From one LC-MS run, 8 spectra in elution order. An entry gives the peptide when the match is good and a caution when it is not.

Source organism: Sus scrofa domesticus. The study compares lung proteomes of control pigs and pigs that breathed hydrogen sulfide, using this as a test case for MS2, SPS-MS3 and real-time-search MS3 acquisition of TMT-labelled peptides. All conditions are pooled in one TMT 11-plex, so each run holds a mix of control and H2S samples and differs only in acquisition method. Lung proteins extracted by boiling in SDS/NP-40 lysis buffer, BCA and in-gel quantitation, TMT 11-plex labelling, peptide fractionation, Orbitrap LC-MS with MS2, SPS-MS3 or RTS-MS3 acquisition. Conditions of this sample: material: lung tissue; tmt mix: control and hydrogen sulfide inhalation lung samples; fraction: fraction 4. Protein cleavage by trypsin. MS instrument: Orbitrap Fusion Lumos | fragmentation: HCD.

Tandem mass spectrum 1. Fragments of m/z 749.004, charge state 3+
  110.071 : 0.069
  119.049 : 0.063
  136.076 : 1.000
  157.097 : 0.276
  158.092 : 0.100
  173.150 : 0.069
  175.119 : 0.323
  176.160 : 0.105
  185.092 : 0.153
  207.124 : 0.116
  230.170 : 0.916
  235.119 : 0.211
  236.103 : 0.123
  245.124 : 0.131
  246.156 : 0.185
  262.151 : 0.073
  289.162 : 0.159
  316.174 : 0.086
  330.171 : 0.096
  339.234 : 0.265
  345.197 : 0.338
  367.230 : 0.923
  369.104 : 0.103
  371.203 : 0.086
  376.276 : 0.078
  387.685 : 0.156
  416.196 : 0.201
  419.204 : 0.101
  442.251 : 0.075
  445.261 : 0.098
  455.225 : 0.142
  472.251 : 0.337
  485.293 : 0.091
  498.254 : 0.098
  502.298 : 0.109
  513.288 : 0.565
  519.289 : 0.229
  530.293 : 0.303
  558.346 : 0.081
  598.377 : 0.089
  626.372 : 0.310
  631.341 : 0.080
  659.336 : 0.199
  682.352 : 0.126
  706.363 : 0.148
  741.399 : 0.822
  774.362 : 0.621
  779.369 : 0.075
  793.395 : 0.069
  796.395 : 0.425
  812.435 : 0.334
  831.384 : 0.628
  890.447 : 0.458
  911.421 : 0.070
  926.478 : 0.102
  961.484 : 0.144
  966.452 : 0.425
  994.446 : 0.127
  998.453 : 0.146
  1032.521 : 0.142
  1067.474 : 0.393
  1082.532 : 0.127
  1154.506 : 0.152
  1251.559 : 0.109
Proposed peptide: (tmt)-HYEDGYPSS(-h2o)SDNYGSLSR
Certainty: more likely than not
Matched peaks: 110.071 (imm. H) | 136.076 (imm. Y) | 157.097 (internal-PS-CO) | 158.092 (y1-NH3) | 175.119 (y1) | 185.092 (internal-PS) | 230.170 (cleaved tag) | 245.124 (y2-NH3) | 262.151 (y2) | 330.171 (b3(2+)) | 339.234 (a1) | 367.230 (b1) | 387.685 (b4(2+)) | 416.196 (b5(2+)) | 502.298 (a2) | 519.289 (y5) | 530.293 (b2) | 631.341 (a3) | 659.336 (b3) | 682.352 (y6) | 774.362 (b4) | 779.369 (y7-NH3) | 796.395 (y7) | 831.384 (b5) | 911.421 (y8) | 966.452 (a6) | 994.446 (b6) | 998.453 (y9) | 1067.474 (y10) | 1154.506 (y11) | 1251.559 (y12)

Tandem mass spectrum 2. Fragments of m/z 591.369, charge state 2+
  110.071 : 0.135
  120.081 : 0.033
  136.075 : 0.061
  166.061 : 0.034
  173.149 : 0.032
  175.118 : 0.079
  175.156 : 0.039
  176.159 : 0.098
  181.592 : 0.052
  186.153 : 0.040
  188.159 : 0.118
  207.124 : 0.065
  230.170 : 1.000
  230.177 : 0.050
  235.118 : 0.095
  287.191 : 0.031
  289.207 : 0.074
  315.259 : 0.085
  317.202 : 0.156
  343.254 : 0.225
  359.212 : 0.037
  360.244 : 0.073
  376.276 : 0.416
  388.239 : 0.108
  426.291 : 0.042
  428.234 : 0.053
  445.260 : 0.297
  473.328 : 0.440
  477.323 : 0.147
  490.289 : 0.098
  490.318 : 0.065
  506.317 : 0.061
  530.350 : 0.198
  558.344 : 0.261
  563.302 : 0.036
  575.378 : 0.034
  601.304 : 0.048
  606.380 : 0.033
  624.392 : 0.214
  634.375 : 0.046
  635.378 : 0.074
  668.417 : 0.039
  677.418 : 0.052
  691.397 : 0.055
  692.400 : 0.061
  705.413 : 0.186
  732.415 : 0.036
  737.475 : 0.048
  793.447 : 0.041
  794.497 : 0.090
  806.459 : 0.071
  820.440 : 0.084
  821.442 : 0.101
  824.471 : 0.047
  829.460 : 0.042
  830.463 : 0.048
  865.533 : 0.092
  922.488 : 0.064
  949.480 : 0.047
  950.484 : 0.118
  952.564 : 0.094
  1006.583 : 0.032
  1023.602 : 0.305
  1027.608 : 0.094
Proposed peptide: (tmt)-SAGIFTK(tmt)
Certainty: almost certain
Cleavages seen: 6 of 6 | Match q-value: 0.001 | Order taken from the database: none
Matched peaks: 120.081 (imm. F) | 230.170 (cleaved tag) | 289.207 (a1) | 317.202 (b1) | 360.244 (a2) | 376.276 (y1) | 388.239 (b2) | 445.260 (b3) | 477.323 (y2) | 530.350 (a4) | 558.344 (b4) | 606.380 (y3-H2O) | 624.392 (y3) | 677.418 (a5) | 705.413 (b5) | 737.475 (y4) | 794.497 (y5) | 806.459 (b6) | 865.533 (y6)

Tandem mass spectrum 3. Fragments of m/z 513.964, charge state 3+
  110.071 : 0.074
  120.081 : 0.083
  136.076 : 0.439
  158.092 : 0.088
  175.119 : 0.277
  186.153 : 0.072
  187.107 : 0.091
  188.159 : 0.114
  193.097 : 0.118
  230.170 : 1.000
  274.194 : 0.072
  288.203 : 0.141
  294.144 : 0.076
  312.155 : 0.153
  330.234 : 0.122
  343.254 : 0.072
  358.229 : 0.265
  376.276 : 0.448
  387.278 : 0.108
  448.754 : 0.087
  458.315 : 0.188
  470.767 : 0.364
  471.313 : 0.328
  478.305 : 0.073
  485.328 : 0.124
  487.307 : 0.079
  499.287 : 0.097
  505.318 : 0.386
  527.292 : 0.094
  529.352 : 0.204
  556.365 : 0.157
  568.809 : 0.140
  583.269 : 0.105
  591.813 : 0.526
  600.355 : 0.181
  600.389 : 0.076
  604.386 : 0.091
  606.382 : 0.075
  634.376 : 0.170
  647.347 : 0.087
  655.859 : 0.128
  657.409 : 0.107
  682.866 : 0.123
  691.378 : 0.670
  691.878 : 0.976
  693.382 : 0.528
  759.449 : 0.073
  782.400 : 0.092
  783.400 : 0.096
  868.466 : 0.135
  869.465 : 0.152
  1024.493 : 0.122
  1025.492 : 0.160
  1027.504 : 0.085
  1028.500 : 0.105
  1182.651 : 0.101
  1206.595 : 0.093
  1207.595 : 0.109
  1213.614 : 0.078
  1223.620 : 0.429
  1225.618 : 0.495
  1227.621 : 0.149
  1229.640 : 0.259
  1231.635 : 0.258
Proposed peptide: (tmt)-QLETLAQEK(tmt) with a sodium ion in place of a proton (+21.982 Da) (unlocalised)
Certainty: less likely
Matched peaks: 230.170 (cleaved tag) | 330.234 (a1) | 358.229 (b1) | 376.276 (y1) | 470.767 (y6(2+)) | 471.313 (b2) | 600.355 (b3) | 1182.651 (y8)

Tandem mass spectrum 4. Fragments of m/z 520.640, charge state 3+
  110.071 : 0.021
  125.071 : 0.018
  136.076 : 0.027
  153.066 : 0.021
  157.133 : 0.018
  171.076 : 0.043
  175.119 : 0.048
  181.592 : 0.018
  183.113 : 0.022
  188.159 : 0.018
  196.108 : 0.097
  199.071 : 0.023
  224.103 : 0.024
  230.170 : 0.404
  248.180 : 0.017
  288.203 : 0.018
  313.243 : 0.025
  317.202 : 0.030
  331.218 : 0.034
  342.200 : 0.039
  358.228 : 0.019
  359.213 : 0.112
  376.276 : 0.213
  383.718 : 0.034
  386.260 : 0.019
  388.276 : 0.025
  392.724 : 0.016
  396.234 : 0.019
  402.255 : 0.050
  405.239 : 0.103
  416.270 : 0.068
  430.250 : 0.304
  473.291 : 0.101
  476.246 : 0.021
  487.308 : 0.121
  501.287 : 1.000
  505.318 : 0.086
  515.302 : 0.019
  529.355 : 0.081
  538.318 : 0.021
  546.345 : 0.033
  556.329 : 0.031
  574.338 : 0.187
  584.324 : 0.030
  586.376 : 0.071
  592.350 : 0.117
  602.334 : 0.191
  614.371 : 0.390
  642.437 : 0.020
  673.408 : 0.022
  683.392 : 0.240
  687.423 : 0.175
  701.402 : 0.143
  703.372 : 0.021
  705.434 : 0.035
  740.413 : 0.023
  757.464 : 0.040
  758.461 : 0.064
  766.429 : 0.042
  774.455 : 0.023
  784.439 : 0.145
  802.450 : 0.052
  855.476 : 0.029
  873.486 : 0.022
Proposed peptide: (tmt)-EAALSTALS(-h2o)EK(tmt)
Certainty: highly likely
Cleavages seen: 10 of 10 | Order taken from the database: none
Matched peaks: 171.076 (internal-S(-h2o)E-CO) | 183.113 (internal-LS(-h2o)) | 199.071 (internal-S(-h2o)E) | 230.170 (cleaved tag) | 331.218 (a1) | 359.213 (b1) | 376.276 (y1) | 402.255 (a2) | 430.250 (b2) | 473.291 (a3) | 487.308 (y2-H2O) | 501.287 (b3) | 505.318 (y2) | 556.329 (y3-H2O) | 574.338 (y3) | 586.376 (a4) | 592.350 (y10-H2O(2+)) | 614.371 (b4) | 673.408 (a5) | 683.392 (b5-H2O) | 687.423 (y4) | 701.402 (b5) | 758.461 (y5) | 774.455 (a6) | 784.439 (b6-H2O) | 802.450 (b6) | 855.476 (b7-H2O) | 873.486 (b7)

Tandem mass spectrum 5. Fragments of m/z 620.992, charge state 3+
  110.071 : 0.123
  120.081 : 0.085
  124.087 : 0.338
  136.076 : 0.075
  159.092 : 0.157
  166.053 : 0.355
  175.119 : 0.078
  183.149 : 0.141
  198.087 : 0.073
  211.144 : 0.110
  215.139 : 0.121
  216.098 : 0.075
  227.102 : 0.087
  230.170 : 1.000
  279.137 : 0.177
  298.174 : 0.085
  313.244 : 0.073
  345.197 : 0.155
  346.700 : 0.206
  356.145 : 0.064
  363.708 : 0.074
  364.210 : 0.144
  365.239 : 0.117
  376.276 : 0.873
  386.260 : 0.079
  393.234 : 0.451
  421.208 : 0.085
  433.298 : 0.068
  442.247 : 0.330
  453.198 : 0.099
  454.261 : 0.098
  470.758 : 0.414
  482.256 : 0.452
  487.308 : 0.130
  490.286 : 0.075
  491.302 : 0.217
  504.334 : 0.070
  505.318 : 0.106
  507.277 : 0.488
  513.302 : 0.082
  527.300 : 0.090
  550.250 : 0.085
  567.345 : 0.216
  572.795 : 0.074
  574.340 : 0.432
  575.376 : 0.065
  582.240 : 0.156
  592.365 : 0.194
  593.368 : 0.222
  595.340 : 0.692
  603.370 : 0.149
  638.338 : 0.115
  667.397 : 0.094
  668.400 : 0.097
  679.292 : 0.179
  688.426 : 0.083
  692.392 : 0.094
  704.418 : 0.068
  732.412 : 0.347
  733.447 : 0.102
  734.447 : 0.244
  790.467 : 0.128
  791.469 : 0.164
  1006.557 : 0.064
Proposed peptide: (tmt)-DHLPPPEEEPLVLM(ox)
Certainty: almost certain
Cleavages seen: 7 of 13 | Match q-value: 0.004 | Order taken from the database: P5-E8, E9-V12
Matched peaks: 110.071 (imm. H) | 166.053 (y1) | 215.139 (y2-CH4SO) | 230.170 (cleaved tag) | 279.137 (y2) | 298.174 (b3(2+)) | 345.197 (b1) | 346.700 (b4(2+)) | 356.145 (internal-PEE) | 421.208 (internal-PPPE) | 453.198 (internal-PPEE) | 454.261 (a2) | 482.256 (b2) | 550.250 (internal-PPPEE) | 567.345 (a3) | 572.795 (b8(2+)) | 582.240 (internal-PPEEE) | 595.340 (b3) | 679.292 (internal-PPPEEE) | 692.392 (b4)

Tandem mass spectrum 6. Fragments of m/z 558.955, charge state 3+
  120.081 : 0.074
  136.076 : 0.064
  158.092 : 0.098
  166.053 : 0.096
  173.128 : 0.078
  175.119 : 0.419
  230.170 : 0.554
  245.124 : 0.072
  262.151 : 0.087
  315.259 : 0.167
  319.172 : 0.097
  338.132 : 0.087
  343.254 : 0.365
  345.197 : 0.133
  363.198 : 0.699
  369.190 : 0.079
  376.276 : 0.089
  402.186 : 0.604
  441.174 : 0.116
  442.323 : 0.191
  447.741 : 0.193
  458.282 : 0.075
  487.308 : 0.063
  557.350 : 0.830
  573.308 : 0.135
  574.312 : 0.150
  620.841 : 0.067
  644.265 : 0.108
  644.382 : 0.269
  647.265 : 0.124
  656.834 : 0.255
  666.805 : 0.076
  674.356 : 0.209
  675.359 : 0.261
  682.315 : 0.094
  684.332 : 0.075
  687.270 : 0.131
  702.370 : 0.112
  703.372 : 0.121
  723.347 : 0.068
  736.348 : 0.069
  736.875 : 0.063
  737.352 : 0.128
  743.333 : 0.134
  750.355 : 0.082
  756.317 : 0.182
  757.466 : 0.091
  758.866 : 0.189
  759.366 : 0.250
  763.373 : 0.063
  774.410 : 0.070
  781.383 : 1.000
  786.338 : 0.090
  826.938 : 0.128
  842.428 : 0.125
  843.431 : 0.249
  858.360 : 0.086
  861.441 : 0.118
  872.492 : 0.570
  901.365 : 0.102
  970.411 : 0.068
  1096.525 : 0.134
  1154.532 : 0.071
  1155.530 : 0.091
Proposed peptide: (tmt)-LVDSLDVGFDTSR plus a sodium ion in place of a proton (+21.982 Da), site not determined
Certainty: highly likely
Matched peaks: 120.081 (imm. F) | 158.092 (y1-NH3) | 175.119 (y1) | 230.170 (cleaved tag) | 245.124 (y2-NH3) | 262.151 (y2) | 315.259 (a1) | 338.132 (internal-SLD(na)) | 343.254 (b1) | 363.198 (y3) | 441.174 (internal-D(na)VGF) | 442.323 (b2) | 557.350 (b3) | 644.382 (b4) | 666.805 (y12(2+)) | 682.315 (y6) | 757.466 (b5) | 763.373 (y7-H2O) | 781.383 (y7) | 901.365 (y8-NH3)

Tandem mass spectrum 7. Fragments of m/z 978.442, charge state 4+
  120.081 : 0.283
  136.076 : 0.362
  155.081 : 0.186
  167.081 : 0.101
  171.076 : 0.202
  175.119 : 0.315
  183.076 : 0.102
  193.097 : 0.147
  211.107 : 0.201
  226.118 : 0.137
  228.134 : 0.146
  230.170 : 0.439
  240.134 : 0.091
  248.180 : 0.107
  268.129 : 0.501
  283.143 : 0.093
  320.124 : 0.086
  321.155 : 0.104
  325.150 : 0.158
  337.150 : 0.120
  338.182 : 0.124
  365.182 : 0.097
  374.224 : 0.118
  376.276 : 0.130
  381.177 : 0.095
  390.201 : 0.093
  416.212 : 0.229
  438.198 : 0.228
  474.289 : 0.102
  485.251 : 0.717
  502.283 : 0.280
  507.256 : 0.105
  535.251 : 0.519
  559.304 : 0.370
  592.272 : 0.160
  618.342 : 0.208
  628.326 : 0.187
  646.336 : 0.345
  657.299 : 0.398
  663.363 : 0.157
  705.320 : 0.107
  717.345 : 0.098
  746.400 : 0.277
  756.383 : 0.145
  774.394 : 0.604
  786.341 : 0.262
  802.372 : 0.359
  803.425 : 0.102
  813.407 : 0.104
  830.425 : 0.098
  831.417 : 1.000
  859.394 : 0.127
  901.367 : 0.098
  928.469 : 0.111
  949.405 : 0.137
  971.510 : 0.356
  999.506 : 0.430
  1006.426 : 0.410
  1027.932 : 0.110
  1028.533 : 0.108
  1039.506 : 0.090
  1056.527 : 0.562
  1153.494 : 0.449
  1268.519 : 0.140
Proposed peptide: unidentified

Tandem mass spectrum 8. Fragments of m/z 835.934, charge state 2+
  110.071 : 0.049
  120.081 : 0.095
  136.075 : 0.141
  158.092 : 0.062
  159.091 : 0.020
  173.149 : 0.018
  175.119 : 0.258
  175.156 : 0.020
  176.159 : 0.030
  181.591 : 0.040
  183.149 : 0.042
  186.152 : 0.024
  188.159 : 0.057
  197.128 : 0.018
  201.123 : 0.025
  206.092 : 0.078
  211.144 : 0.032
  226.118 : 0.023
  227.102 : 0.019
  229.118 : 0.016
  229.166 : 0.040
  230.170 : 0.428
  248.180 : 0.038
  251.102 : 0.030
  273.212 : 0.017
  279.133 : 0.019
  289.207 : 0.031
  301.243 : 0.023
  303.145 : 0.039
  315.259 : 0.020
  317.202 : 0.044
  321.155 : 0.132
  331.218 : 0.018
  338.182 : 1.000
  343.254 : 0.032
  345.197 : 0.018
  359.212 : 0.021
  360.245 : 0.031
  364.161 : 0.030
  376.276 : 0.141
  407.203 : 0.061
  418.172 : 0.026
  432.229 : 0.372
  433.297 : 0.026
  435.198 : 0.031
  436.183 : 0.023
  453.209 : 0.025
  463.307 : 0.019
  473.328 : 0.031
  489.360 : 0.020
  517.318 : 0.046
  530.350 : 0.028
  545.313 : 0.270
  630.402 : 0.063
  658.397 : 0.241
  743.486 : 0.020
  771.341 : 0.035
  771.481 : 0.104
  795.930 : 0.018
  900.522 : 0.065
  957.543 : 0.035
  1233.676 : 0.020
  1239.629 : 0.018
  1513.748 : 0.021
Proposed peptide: (tmt)-SDLLLEGFNN(deam)YR
Certainty: almost certain
Cleavages seen: 10 of 11 | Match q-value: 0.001 | Order taken from the database: F8-N9
Matched peaks: 120.081 (imm. F) | 136.075 (imm. Y) | 158.092 (y1-NH3) | 175.119 (y1) | 201.123 (internal-DL-CO) | 229.118 (internal-DL) | 230.170 (cleaved tag) | 289.207 (a1) | 317.202 (b1) | 321.155 (y2-NH3) | 338.182 (y2) | 432.229 (b2) | 435.198 (y3-H2O) | 436.183 (y3-NH3) | 453.209 (y3) | 517.318 (a3) | 545.313 (b3) | 630.402 (a4) | 658.397 (b4) | 743.486 (a5) | 771.341 (y6) | 771.481 (b5) | 900.522 (b6) | 957.543 (b7) | 1239.629 (y10)